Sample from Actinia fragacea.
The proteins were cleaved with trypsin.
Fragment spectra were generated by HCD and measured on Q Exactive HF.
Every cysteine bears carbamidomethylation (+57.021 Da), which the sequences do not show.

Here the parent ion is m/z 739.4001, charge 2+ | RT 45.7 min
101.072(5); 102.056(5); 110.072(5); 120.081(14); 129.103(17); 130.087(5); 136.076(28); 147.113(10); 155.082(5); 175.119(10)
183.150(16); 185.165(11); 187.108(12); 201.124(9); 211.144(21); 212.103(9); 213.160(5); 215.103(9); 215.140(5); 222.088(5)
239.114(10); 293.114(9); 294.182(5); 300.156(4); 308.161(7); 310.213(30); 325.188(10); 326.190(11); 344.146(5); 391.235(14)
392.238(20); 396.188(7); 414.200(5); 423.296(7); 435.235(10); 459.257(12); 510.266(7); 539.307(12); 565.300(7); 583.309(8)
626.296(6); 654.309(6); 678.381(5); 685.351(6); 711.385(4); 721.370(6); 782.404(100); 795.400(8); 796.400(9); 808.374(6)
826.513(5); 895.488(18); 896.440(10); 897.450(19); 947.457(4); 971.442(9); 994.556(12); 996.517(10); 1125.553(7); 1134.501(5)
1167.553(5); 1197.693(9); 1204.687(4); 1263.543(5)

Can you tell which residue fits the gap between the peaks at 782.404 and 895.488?
The gap equals 113.084 and corresponds to leucine or isoleucine (L/I), which has a residue mass of 113.084.

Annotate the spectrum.
147.113 → y1
459.257 → y4
685.351 → y6
782.404 → y7
895.488 → y8
994.556 → y9
1204.687 → y11
583.309 → b6
129.103 → y1-H2O
130.087 → y1-NH3
565.300 → b6-H2O
678.381 → b7-H2O
310.213 → int(PIV)
423.296 → int(PIVI)
101.072 → Q immonium
102.056 → E immonium

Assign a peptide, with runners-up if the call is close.
DGTPIVIPPEPSQK, firm, 99%

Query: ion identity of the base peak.
The ion y7 accounts for m/z 782.404: the last 7 residues (PPEPSQK), charge 1+.

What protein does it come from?
Titin-like (LOC116304391, A0A6P8ISM0, Actinia tenebrosa), residues 1457 to 1470.

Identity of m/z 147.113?
That's y1 at m/z 147.113, in other words the last residue (K), charge 1+.